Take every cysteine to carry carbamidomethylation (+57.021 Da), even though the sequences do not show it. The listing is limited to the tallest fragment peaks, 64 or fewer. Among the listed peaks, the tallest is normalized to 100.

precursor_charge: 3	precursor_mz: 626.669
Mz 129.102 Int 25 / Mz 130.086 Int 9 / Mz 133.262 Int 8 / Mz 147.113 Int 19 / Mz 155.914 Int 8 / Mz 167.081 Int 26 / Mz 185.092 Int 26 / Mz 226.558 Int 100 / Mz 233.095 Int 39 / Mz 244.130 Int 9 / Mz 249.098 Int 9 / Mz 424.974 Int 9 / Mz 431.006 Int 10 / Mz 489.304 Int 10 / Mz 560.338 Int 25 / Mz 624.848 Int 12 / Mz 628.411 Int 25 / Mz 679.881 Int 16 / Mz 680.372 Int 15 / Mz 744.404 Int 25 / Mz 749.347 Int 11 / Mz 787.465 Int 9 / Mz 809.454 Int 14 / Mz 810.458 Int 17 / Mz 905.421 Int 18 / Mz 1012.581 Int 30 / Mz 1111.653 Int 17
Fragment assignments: 147.113 (y1 +K), 489.304 (y4 +DKV), 560.338 (y5 +A), 787.465 (y7 +NL), 1012.581 (y10 +GPA), 1111.653 (y11 +V), 624.848 (y12++ +H), 809.454 (y15++ +IQQ), 129.102 (y1-H2O), 130.086 (y1-NH3), 679.881 (y13-H2O++), 680.372 (y13-NH3++), 744.404 (y14-NH3++), 749.347 (b6-H2O), 905.421 (b8-H2O), 233.095 (a2), 244.130 (internal-DK)
Likeliest peptide: EMIQQHVGPANLADKVK (99%)
Mods: none
Molecular formula: C81H136N24O25S
Calculated monoisotopic mass: 1876.9829 Da
Share of listed intensity explained: 56%
Protein: cytochrome-b5 reductase (FOMPIDRAFT_161535, S8E7L5)
Position in protein: 287-303
Precursor neutral mass: 1876.985 Da
Residues whose order the peaks leave open: E1-M2, I3-Q5, G8-A10, N11-L12, D14-V16

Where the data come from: The sample was taken from Fomitopsis pinicola. The proteins had been digested by trypsin. The spectra were recorded on Orbitrap Exploris 480.